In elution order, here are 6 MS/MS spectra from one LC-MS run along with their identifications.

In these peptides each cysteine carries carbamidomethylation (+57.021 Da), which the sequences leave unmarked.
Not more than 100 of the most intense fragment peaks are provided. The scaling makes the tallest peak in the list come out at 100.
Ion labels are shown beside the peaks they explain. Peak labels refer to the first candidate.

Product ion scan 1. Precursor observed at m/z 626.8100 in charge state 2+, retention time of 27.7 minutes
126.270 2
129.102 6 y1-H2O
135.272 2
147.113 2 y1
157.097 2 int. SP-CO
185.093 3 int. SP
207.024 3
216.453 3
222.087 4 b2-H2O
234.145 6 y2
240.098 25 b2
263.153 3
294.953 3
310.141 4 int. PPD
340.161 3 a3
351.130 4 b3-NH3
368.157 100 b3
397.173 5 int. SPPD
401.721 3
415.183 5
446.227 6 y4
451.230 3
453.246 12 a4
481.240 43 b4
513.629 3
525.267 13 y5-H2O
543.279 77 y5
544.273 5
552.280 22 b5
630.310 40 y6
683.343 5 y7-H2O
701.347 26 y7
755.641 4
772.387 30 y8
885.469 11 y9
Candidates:
- (pyro)-QQQLAASPPDSK - 0.90
Monoisotopic mass: 1251.6095 Da
Measured neutral mass: 1251.605 Da
Stretches of unproven order: Q1-Q2, P9-D10

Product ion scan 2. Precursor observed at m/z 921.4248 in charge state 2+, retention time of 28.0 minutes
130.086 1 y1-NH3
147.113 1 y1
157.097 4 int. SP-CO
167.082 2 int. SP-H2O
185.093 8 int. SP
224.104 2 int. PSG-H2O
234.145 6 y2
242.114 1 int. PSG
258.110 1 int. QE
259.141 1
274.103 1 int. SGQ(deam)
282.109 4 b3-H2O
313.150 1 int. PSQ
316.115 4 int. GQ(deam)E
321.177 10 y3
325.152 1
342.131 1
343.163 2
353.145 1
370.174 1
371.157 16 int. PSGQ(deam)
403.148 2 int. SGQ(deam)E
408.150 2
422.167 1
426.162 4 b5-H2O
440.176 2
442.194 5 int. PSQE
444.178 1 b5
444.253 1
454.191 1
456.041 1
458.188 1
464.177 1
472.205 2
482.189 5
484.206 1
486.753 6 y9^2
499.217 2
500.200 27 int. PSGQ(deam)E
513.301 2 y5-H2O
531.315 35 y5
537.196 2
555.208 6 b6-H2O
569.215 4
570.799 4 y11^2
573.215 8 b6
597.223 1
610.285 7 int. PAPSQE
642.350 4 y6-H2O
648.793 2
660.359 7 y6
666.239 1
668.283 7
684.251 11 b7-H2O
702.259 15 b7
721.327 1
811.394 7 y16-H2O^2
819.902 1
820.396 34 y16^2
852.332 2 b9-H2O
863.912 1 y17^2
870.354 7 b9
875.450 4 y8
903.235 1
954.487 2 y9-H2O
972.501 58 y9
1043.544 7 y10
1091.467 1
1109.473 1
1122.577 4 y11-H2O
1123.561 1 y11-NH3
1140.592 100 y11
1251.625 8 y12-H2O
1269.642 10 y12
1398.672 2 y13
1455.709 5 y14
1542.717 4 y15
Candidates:
- DSPSGQ(deam)EPAPSQEPLSSK - 0.99
Monoisotopic mass: 1840.8327 Da
Measured neutral mass: 1840.835 Da
Stretches of unproven order: S11-Q12, P14-L15

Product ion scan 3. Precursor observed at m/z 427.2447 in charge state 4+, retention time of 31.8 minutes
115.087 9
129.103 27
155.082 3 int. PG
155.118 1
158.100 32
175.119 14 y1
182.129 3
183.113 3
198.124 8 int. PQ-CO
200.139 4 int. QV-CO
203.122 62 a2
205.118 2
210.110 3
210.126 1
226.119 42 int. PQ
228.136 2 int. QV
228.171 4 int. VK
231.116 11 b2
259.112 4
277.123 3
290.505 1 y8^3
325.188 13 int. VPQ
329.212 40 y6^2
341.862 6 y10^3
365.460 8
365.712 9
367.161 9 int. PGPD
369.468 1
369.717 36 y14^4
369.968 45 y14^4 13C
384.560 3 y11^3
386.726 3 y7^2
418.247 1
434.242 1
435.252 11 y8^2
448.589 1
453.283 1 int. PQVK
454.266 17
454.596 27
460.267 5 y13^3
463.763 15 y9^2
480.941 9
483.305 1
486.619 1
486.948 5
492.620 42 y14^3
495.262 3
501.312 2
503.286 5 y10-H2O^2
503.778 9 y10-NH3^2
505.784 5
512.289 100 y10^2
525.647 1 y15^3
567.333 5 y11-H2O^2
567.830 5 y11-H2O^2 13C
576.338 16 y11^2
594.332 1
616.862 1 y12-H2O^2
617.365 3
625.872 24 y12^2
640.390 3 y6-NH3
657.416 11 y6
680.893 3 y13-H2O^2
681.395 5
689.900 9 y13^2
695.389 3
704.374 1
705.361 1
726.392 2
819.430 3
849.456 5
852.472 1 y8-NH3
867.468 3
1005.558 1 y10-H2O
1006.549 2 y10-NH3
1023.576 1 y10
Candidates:
- MVPQVKPGPDGGVLRR - 0.99
Monoisotopic mass: 1704.9457 Da
Measured neutral mass: 1704.950 Da
Stretches of unproven order: G11-R15

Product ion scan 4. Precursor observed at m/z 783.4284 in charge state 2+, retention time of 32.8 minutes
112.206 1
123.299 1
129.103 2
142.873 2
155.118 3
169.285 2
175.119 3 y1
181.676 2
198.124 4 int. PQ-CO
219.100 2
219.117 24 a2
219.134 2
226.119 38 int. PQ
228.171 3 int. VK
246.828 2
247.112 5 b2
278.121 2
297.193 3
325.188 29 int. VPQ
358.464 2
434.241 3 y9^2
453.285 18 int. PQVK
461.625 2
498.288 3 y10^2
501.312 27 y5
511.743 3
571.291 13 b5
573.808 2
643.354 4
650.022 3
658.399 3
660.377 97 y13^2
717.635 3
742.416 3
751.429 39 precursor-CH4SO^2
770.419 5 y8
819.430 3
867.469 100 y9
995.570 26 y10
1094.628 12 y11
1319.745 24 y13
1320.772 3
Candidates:
- M(ox)VPQVKPGPDGGVLR - 0.99
Monoisotopic mass: 1564.8395 Da
Measured neutral mass: 1564.842 Da
Stretches of unproven order: M1-V2, P3-Q4, G8-D10, G11-L14

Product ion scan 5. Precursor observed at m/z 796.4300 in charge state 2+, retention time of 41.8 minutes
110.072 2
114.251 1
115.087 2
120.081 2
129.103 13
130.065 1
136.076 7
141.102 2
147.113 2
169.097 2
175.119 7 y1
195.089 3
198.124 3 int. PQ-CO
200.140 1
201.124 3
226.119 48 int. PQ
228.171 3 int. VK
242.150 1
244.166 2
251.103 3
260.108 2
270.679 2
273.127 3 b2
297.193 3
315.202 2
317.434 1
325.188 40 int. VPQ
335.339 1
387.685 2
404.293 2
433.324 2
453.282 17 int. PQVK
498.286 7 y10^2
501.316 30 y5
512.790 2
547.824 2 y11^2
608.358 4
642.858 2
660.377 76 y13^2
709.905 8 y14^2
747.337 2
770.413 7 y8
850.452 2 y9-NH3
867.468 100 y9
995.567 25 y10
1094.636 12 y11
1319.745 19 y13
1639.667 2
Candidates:
- (ac)-MVPQVKPGPDGGVLR - 0.90
Monoisotopic mass: 1590.8552 Da
Measured neutral mass: 1590.845 Da
Stretches of unproven order: P3-Q4, G8-D10, G11-L14

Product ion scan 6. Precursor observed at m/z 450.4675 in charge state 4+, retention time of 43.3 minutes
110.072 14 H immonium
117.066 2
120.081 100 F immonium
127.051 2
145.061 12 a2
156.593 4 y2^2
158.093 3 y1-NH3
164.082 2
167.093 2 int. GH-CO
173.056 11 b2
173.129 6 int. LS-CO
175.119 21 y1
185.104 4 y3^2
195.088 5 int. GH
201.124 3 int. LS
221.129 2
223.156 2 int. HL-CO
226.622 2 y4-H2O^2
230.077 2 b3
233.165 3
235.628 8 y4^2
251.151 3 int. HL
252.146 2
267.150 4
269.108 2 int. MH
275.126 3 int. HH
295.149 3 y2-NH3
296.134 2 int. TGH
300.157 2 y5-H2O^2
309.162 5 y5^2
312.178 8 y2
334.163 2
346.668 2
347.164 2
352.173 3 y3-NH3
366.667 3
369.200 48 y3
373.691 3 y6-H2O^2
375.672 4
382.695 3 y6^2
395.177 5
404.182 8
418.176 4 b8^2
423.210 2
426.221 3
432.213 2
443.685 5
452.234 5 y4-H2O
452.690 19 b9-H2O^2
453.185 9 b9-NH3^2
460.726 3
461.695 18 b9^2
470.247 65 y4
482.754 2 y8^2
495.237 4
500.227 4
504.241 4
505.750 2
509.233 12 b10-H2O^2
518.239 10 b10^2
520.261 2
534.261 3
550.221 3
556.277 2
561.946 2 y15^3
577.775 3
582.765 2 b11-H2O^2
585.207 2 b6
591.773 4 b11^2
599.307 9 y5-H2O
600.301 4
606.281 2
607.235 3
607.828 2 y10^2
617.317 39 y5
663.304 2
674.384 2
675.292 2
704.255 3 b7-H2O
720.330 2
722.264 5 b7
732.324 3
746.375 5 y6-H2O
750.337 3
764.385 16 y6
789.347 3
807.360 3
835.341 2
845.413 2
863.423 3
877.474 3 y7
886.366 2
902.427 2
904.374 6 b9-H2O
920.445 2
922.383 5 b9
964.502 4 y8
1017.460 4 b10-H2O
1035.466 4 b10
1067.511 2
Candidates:
- N(deam)GGSMHHLSLFFTGHR - 0.99
Monoisotopic mass: 1797.8369 Da
Measured neutral mass: 1797.841 Da
Stretches of unproven order: S4-H6

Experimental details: Material from Homo sapiens was analysed. Enzyme used for proteolysis: trypsin. Tandem mass spectra were obtained by HCD.